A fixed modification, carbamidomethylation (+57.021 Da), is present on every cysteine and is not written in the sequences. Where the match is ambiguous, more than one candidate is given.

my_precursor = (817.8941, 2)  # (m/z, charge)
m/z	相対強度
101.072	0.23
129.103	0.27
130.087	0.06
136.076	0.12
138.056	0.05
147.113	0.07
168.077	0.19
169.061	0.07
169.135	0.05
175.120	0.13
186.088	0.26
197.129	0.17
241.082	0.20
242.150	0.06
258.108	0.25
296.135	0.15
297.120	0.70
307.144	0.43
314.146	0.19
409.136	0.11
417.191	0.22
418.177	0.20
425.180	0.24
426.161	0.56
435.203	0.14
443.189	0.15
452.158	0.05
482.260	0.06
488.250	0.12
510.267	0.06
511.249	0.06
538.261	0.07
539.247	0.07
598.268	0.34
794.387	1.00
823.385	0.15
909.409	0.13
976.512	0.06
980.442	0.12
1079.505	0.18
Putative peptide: QGQEIVADPVYQCK
P(correct): 99%
Elemental formula: C70H111N19O24S | Monoisotopic mass: 1633.7770 Da | Precursor error: -2.1 ppm | Observed mass: 1633.774 Da
Identified fragments:
| m/z | ion |
|---|---|
| 101.072 | a1 |
| 129.103 | y1-H2O |
| 130.087 | y1-NH3 |
| 136.076 | immonium Y |
| 147.113 | y1 |
| 168.077 | b2-H2O |
| 169.061 | b2-NH3 |
| 169.135 | internal-PV-CO |
| 186.088 | b2 |
| 197.129 | internal-PV |
| 258.108 | internal-QE |
| 296.135 | b3-H2O |
| 297.120 | b3-NH3 |
| 307.144 | y2 |
| 314.146 | b3 |
| 417.191 | y3-H2O |
| 418.177 | y3-NH3 |
| 425.180 | b4-H2O |
| 426.161 | b4-NH3 |
| 435.203 | y3 |
| 443.189 | b4 |
| 452.158 | internal-YQC |
| 488.250 | internal-PVYQ |
| 538.261 | b5-H2O |
| 539.247 | b5-NH3 |
| 598.268 | y4 |
| 794.387 | y6 |
| 909.409 | y7 |

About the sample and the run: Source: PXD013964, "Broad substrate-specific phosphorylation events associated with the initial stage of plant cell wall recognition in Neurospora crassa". The specimen is from Neurospora crassa. Sample conditions: strain: FGSC 2489; genotype: wild type; medium: Vogel's salts, pre-grown on 2% sucrose; treatment: D-xylose; dose: 2 mM; time: 2 minute. Proteolysis was carried out with trypsin. MS instrument: Q Exactive.